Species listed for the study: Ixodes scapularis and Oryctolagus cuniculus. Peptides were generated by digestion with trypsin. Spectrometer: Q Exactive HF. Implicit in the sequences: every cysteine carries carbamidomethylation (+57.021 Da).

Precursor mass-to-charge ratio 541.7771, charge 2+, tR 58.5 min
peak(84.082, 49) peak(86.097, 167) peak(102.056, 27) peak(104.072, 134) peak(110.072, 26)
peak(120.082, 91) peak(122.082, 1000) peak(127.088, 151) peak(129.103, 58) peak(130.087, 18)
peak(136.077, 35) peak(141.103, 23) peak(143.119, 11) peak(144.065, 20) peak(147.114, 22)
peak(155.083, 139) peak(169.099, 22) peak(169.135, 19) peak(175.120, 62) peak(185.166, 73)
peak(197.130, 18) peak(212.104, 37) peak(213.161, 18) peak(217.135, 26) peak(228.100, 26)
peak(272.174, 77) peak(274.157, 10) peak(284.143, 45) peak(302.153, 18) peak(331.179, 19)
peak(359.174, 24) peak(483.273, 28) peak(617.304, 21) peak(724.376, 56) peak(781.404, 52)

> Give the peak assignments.
ion	m/z
imm(F)	120.082
a2+	127.088
b2+	155.083
y1+	175.120
internal-GPG	212.104
y2+	272.174
a3+	274.157
b3-H2O+	284.143
b3+	302.153
a4+	331.179
b4+	359.174
y5+	483.273
y8+	724.376
y9+	781.404

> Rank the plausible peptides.
GPFGPSGPGGPR
Probability: 99%

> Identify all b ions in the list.
b2, b3 and b4.

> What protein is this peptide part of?
BIGH3, putative (IscW_ISCW012691, B7QGG3, Ixodes scapularis), residues 7 to 18.

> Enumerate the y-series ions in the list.
y1, y2, y5, y8 and y9.